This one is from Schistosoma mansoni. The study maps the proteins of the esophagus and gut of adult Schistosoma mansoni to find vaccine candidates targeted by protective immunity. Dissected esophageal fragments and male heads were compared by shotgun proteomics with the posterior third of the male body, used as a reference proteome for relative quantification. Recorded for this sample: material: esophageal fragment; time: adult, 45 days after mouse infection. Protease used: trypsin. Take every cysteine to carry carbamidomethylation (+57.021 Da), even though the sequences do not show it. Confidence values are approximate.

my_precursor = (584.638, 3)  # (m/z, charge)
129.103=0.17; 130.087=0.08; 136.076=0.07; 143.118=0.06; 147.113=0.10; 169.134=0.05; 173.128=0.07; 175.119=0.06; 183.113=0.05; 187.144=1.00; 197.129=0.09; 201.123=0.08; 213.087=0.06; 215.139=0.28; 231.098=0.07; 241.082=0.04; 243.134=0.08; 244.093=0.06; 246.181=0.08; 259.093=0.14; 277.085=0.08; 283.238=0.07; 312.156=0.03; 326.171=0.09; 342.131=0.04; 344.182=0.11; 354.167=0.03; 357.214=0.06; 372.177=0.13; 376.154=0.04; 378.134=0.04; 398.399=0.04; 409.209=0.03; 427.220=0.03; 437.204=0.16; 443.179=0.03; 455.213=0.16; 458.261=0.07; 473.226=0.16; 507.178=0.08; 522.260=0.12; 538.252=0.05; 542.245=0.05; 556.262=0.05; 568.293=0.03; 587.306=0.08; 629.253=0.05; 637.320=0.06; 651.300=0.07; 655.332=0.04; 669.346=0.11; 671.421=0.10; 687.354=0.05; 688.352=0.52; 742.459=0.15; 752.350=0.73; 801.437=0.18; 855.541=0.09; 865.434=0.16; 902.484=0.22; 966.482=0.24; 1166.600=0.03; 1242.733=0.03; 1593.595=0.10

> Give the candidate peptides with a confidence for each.
#1 TIEELTVTITEM[Oxidation]EVK - very high, 99%

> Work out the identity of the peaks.
129.103 y1-H2O, 130.087 y1-NH3, 147.113 y1, 173.128 int TV-CO, 183.113 int TV-H2O, 187.144 a2, 197.129 b2-H2O, 201.123 int TV, 213.087 int TE-H2O, 215.139 b2, 231.098 int TE, 241.082 int EE-H2O, 243.134 int IE, 246.181 y2, 259.093 int EE, 277.085 int EM[Oxidation], 326.171 b3-H2O, 344.182 b3, 354.167 int IEE-H2O, 357.214 y3-H2O, 372.177 int IEE, 376.154 int M[Oxidation]EV, 378.134 int TEM[Oxidation], 455.213 b4-H2O, 458.261 y4-CH4SO, 473.226 b4, 507.178 int TEM[Oxidation]E, 522.260 y4, 568.293 b5-H2O, 587.306 y5-CH4SO, 651.300 y5, 669.346 b6-H2O, 687.354 b6, 688.352 y6-CH4SO, 752.350 y6, 801.437 y7-CH4SO, 865.434 y7, 902.484 y8-CH4SO, 966.482 y8, 1166.600 y10

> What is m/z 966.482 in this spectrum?
The ion y8 gives the peak at m/z 966.482; it corresponds to the last 8 residues (TITEMEVK), charge 1+.

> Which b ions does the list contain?
b2, b3, b4 and b6.

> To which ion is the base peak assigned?
That peak, m/z 187.144, is a2: the first 2 residues (TI), charge 1+, minus CO.